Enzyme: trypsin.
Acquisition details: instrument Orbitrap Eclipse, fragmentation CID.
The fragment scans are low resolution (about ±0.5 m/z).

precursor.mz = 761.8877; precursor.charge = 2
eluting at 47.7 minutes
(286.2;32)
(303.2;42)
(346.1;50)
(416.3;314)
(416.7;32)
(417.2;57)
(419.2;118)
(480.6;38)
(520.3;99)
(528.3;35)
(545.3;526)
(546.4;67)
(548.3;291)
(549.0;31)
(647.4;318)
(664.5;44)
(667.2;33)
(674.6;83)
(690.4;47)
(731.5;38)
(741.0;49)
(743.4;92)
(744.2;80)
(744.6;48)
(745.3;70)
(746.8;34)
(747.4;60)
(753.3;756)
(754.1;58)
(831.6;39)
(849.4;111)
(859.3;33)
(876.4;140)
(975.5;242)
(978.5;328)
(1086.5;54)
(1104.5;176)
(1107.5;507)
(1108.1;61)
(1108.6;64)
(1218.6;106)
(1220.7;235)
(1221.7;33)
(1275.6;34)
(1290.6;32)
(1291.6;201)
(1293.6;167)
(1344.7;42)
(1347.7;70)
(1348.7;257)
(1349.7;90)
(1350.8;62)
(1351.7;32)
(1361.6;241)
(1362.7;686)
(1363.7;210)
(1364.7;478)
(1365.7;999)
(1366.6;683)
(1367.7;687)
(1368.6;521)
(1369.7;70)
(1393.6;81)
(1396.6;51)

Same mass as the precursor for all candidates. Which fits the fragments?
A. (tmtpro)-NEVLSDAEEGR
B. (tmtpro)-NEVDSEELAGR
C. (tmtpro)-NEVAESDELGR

Option B. In terms of matched b and y ions, the counts are 8 for A, 16 for B and 8 for C.

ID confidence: very strong
Fragment matches: y3-17 = 286.2, y3 = 303.2, y4 = 416.3, b1 = 419.2, a2 = 520.3, y5-17 = 528.3, y5 = 545.3, y5 M+1 = 546.4, b2 = 548.3, b3 = 647.4, y6 = 674.6, y7-18 = 743.4, precursor-18^2 = 753.3, b5 = 849.4, y8-17 = 859.3, y8 = 876.4, y9 = 975.5, b6 = 978.5, y10-18 = 1086.5, y10 = 1104.5, b7 = 1107.5, b8 = 1220.7, b8 M+1 = 1221.7, b9 = 1291.6, b10 = 1348.7, b10 M+1 = 1349.7